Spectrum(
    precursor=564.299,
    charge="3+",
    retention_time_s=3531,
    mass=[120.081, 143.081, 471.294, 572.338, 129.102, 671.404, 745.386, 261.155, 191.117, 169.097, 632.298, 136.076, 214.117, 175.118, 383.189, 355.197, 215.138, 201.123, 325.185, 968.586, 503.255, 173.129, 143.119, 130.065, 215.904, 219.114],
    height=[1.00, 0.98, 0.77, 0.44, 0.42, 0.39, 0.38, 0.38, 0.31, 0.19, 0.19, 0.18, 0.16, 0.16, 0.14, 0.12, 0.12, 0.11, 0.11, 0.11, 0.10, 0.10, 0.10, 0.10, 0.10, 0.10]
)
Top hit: AAAFAGM(ox)SPSIVTPLNK
How sure: moderate
Runners-up: AASFAGMSPSIVTPLNK, very low
Neutral mass: 1689.875 Da
Ions assigned for the first candidate:
* 120.081 = immonium F
* 143.081 = b2
* 471.294 = y4
* 572.338 = y5
* 129.102 = y1-H2O
* 671.404 = y6
* 261.155 = y2
* 191.117 = int AF-CO
* 214.117 = b3
* 201.123 = int SI
* 325.185 = int PLN
* 968.586 = y9
* 173.129 = int SI-CO
* 219.114 = int AF

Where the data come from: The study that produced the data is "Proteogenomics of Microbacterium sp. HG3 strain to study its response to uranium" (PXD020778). The sample material stems from Microbacterium sp. Experimental condition: strain: HG3. The peptides come from proteins digested with trypsin. Run on Q Exactive HF.